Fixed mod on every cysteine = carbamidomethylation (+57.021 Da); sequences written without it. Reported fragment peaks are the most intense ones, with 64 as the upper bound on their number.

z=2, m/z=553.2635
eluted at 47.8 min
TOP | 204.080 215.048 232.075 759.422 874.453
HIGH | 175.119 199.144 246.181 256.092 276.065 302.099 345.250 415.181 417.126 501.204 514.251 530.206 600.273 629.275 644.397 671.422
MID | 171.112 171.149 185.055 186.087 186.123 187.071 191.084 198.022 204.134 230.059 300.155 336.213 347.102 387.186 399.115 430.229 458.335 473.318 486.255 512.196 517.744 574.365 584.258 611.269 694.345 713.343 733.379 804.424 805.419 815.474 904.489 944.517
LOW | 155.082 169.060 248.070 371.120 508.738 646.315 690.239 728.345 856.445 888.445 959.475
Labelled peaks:
| m/z | ion |
|---|---|
| 246.181 | y_2 |
| 345.250 | y_3 |
| 458.335 | y_4 |
| 644.397 | y_6 |
| 759.422 | y_7 |
| 874.453 | y_8 |
| 517.744 | y_9^2 |
| 232.075 | b_2 |
| 347.102 | b_3 |
| 856.445 | y_8-H2O |
| 508.738 | y_9-H2O^2 |
| 204.080 | a_2 |
| 300.155 | internal-GEI |
| 302.099 | internal-DGE |
| 415.181 | internal-DGEI |
| 417.126 | internal-DDGE |
Peptide call: ACDDGEIVVK
Probability: 99%
Other possibilities: none
Modified residues: only the fixed ones
Monoisotopic mass: 1104.5121 Da
Precursor error: +0.3 ppm
Explained intensity: 45%
Cleavages seen: 7 of 9
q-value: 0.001
Protein match: TRAP transporter solute receptor, DctP family (SPO2628, Q5LQ68)
Protein positions: 23-32
Termini: one end was not made by the enzyme

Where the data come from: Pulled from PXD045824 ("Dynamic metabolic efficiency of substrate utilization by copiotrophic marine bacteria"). The study's record names Alteromonas macleodii and Ruegeria pomeroyi DSS-3. Experimental condition: strain: DSS-3; material: cells; medium: acetate. Peptides were produced with trypsin as the protease. Instrument of acquisition: Orbitrap Fusion.